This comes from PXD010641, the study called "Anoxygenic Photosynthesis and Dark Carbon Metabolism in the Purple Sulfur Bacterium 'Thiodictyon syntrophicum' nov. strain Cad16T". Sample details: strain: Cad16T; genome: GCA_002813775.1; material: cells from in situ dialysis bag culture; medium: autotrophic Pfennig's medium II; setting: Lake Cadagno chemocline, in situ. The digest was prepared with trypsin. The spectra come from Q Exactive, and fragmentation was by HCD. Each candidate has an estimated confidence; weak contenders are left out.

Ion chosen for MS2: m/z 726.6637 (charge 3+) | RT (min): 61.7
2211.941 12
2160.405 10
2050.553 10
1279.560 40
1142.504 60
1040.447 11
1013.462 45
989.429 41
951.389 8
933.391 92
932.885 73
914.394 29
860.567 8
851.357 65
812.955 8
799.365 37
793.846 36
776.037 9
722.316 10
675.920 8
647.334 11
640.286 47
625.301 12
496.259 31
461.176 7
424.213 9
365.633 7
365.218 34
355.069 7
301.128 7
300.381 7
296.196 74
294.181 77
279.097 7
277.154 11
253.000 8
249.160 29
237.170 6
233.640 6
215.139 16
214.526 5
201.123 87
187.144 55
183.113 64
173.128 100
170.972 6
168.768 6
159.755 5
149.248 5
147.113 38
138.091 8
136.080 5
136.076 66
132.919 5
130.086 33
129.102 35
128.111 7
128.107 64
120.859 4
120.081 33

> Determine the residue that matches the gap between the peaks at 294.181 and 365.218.
The observed gap, 71.037, agrees with the residue mass of alanine (A), 71.037.

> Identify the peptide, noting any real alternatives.
VTLYDGSYHEVDSSEMAFK (high)

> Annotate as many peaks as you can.
147.11 is y(1) | 294.18 is y(2) | 365.22 is y(3) | 183.11 is y(3)++ | 496.26 is y(4) | 625.30 is y(5) | 799.37 is y(7) | 914.39 is y(8) | 1013.46 is y(9) | 1142.50 is y(10) | 1279.56 is y(11) | 640.29 is y(11)++ | 793.85 is y(14)++ | 851.36 is y(15)++ | 932.89 is y(16)++ | 989.43 is y(17)++ | 201.12 is b(2) | 129.10 is y(1)-H2O | 130.09 is y(1)-NH3 | 277.15 is y(2)-NH3 | 296.20 is b(3)-H2O | 173.13 is a(2) | 187.14 is int. TL-CO | 215.14 is int. TL | 279.10 is int. YD | 301.13 is int. YH | 120.08 is Imm-F | 136.08 is Imm-Y | 933.39 is y(16)++ isotope

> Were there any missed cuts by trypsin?
Zero missed sites.